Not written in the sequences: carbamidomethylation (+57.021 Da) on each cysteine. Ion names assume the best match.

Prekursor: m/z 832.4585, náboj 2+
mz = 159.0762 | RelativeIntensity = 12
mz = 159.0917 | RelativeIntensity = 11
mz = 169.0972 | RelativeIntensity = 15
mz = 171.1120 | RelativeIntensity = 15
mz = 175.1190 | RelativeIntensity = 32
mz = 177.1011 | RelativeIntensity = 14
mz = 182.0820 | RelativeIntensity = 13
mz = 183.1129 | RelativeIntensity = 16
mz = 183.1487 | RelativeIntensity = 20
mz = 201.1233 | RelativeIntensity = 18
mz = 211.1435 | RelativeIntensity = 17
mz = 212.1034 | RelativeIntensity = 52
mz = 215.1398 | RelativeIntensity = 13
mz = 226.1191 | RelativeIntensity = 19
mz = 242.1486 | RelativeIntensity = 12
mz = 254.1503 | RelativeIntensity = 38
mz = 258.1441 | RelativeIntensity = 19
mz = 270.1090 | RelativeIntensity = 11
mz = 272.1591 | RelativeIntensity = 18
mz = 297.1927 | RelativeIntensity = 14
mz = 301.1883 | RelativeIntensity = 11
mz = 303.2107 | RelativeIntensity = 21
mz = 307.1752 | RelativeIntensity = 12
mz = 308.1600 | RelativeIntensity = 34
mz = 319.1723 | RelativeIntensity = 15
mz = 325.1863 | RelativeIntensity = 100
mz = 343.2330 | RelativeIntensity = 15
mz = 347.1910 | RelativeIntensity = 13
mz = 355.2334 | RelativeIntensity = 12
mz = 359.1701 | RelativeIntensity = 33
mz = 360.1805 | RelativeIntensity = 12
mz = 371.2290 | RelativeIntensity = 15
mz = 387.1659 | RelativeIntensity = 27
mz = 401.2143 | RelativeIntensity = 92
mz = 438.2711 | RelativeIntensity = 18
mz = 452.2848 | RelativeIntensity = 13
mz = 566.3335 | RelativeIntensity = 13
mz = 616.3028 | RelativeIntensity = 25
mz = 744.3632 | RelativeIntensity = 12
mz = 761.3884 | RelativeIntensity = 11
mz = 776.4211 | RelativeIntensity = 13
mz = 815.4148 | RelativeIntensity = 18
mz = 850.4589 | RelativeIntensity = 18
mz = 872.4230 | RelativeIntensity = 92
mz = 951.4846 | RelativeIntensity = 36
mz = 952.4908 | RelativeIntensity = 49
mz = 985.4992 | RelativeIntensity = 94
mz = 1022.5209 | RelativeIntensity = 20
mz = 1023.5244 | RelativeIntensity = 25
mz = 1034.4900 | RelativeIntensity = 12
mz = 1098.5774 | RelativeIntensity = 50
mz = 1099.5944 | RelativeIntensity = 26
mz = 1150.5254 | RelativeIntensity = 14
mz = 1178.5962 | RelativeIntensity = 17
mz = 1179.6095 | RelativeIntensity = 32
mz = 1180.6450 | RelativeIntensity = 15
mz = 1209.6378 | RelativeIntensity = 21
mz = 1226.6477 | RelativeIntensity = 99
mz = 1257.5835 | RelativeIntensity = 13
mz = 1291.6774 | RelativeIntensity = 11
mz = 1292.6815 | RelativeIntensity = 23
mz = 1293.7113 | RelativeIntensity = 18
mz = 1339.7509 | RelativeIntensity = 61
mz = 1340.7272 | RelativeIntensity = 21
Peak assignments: y1 (175.1190) | y3 (319.1723) | y6 (616.3028) | y7 (744.3632) | y9 (872.4230) | y10 (985.4992) | y11 (1098.5774) | y12 (1226.6477) | y13 (1339.7509) | b2 (212.1034) | b3 (325.1863) | b4 (438.2711) | b5 (566.3335) | y12-NH3 (1209.6378) | b3-H2O (307.1752) | b3-NH3 (308.1600) | a3 (297.1927) | internal PA (169.0972) | internal IG (171.1120) | internal PL-CO (183.1487) | internal PL (211.1435) | internal QP (226.1191) | internal IQ (242.1486) | internal LIQ (355.2334) | internal PLIQ (452.2848)
Candidate: NPLIQIIGAQPAEGSR [0.99]
Mods: none
Molecular formula: C72H122N22O23
Mass error: -1.7 ppm
Matched intensity: 52%
Cleavages seen: 10 of 15
Protein's organism: Cupriavidus metallidurans
Measured neutral mass: 1662.902 Da
Probably co-isolated: LSAVLGVAPQPLDPER, charge 2, m/z 831.47; its peaks: b2 (201.1233) | b3 (272.1591) | b4 (371.2290) | y3 (401.2143) | y8 (951.4846) | y9 (1022.5209)

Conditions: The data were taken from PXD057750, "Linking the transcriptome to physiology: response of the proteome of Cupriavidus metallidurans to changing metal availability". Sample: Cupriavidus metallidurans CH34. Experimental condition: medium: Tris-buffered mineral salt medium with sodium gluconate. Proteolysis: trypsin. Instrument used: Orbitrap Exploris 480. Fragmentation used: HCD.